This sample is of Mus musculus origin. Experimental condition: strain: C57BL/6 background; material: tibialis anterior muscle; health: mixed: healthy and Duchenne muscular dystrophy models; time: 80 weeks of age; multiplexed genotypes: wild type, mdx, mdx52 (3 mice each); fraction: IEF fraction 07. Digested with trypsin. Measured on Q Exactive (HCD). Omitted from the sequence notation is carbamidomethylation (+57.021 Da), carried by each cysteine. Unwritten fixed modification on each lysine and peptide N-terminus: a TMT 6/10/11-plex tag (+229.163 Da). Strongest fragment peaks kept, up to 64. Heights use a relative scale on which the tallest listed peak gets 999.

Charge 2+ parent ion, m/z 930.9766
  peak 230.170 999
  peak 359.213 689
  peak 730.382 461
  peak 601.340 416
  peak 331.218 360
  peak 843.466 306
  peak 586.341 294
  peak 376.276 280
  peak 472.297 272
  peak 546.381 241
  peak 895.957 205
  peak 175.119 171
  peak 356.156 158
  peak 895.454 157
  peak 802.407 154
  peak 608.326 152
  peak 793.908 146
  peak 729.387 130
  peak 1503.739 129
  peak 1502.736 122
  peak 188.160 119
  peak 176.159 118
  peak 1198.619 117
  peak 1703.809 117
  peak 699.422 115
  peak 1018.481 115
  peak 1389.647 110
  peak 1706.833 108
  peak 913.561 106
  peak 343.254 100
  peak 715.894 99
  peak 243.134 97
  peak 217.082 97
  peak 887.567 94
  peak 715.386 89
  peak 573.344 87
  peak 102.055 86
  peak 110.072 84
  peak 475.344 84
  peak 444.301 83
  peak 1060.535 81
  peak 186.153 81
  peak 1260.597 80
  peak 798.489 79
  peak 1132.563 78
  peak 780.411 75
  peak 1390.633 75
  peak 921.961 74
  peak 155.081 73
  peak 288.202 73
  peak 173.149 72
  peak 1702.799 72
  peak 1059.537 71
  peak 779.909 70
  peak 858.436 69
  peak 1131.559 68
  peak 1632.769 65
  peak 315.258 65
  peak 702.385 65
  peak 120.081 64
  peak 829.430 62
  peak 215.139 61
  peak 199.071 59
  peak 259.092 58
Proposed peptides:
* ELEELSERLEEAGGA: 50%
* ELEEISERLEEAGGA: 50%
The sequence fits with Ile and with Leu.
Measured neutral mass: 1859.939 Da
Annotated peaks, taking the likeliest candidate:
802.407: y8
1018.481: y10
1131.559: y11
1260.597: y12
1389.647: y13
1502.736: y14
359.213: b1
472.297: b2
601.340: b3
730.382: b4
843.466: b5
1059.537: b7
608.326: b8++
729.387: b10++
793.908: b11++
829.430: b12++
1198.619: b8-NH3
331.218: a1
444.301: a2
573.344: a3
702.385: a4
921.961: precursor-H2O++
199.071: internal SE-H2O
215.139: internal LE-CO
217.082: internal SE
243.134: internal LE
259.092: internal EE
102.055: E immonium
230.170: cleaved tag
1060.535: b7 isotope
1132.563: y11 isotope
1503.739: y14 isotope